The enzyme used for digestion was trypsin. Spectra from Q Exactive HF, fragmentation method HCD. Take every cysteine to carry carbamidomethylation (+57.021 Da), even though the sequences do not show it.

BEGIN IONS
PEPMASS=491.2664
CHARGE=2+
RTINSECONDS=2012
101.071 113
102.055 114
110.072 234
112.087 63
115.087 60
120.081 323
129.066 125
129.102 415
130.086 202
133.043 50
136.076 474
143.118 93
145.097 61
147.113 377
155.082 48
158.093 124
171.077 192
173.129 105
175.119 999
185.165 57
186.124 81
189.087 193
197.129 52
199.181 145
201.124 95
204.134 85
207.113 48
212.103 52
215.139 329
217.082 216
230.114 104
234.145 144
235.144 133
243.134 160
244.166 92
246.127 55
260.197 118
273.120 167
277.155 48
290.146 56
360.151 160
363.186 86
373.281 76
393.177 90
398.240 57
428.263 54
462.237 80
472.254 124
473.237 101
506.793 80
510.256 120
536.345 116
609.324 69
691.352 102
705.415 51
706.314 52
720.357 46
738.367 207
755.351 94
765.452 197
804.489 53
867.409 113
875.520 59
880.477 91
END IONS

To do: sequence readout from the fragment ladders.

Neutral mass 980.518 Da (precursor m/z 491.2664, 2+).

y series, read from the C-terminus, beginning at water plus a proton (19.018):
y1 147.113: +128.095 = K
y2 260.197: +113.084 = L/I
y3 373.281: +113.084 = L/I
y4 536.345: +163.064 = Y
y6 765.452: +229.107 = possibly Q + T
y7 880.477: +115.025 = D
From the last y ion to the intact peptide (MH+): 101.05 = T

These singly charged ions give only part of the sequence: TD(229.107 Da)YLLK. Mass does not tell L from I, so L stands for either.

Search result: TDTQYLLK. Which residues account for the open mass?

TQ weighs 229.106, for the gap of 229.107.
Total: 980.518 Da calculated, 980.518 Da from the precursor.

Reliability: secure, 99%
Peaks accounted for:
y1+	147.11
y2+	260.20
y3+	373.28
y4+	536.35
y6+	765.45
y7+	880.48
b2+	217.08
y1-H2O+	129.10
y1-NH3+	130.09
a2+	189.09
int TQY	393.18
imm. Q	101.07
imm. Y	136.08
Apparently also in the isolation window: VYAQHAVSTLGISK, 3+, precursor 491.94. Ions: y2+ 234.15, b4+ 462.24, y7+ 705.42, y8+ 804.49, y9+ 875.52